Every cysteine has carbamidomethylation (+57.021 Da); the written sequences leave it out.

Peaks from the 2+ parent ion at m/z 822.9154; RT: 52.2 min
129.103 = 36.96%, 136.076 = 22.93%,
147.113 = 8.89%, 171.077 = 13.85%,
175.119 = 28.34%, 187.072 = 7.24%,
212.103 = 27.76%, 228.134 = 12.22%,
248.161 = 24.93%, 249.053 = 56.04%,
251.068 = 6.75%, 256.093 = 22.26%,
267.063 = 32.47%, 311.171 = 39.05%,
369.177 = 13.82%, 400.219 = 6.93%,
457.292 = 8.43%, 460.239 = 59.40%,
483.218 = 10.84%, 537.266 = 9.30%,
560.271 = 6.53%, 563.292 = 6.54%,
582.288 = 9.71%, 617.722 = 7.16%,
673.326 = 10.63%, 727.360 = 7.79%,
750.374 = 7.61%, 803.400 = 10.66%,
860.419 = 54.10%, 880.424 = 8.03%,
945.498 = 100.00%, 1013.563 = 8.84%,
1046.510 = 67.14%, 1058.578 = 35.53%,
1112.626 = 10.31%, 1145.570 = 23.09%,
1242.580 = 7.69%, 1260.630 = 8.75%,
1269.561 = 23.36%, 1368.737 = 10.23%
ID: R[Deamidated]DINVSVGSQQPDTK, 0.99
Modifications: citrullination on R1
Monoisotopic mass: 1643.8115 Da
Mass error: +2.9 ppm
Matched intensity: 41%
From protein: Lipopolysaccharide-responsive and beige-like anchor protein (LRBA, P50851)
Position in protein: 963-977
Taxon: Homo sapiens
Residues the ladder does not order: R1-N4, S6-V7, S9-Q11, P12-D13
What each peak is: 129.10 [y1-H2O]; 147.11 [y1]; 248.16 [y2]; 256.09 [b2-NH3]; 369.18 [b3-NH3]; 400.22 [internal NVSV]; 460.24 [y4]; 483.22 [b4-NH3]; 582.29 [b5-NH3]; 803.40 [y7]; 860.42 [y8]; 1046.51 [y10]; 1145.57 [y11]; 1242.58 [y12-NH3]

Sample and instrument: Sample from Homo sapiens. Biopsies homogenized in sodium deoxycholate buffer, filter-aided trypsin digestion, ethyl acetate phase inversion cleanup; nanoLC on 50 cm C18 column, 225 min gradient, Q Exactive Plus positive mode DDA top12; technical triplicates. Sample conditions: material: colon mucosa biopsy; clinical group: rheumatoid arthritis, gastrointestinal healthy; method: label-free LC-MS/MS, Q Exactive Plus, positive DDA. The digesting enzyme was trypsin. Tandem mass spectra were obtained by HCD.